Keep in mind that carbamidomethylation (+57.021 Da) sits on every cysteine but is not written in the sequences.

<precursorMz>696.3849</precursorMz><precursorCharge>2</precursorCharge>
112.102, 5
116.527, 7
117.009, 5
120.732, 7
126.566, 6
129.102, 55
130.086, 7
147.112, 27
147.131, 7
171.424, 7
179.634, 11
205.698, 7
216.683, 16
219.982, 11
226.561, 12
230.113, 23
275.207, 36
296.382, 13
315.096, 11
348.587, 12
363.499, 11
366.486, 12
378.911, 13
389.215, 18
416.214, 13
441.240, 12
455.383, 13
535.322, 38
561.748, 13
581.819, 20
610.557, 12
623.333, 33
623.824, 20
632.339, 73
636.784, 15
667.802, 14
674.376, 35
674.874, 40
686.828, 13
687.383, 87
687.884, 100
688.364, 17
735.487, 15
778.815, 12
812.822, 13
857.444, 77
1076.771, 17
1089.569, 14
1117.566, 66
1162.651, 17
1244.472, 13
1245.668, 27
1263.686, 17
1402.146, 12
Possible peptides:
- TQSVRSPTPYKK [probable, 90%]
Calculated monoisotopic mass: 1390.7569 Da
Mass error: -1.2 ppm
Explained intensity: 53%
Cleavages seen: 5 of 11
Neutral mass: 1390.755 Da
Marked peaks: 129.102 -> y1-H2O | 130.086 -> y1-NH3 | 147.112 -> y1 | 230.113 -> b2 | 275.207 -> y2 | 389.215 -> internal PYK | 416.214 -> b4 | 535.322 -> y4 | 623.333 -> b11++ | 687.383 -> parent-H2O++ | 687.884 -> parent-H2O++ isotope | 857.444 -> b8 | 1089.569 -> a10 | 1117.566 -> b10 | 1162.651 -> y10 | 1245.668 -> b11

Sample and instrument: Sample conditions: run type: standard. Which fragmentation method? HCD. The peptides are synthetic standards.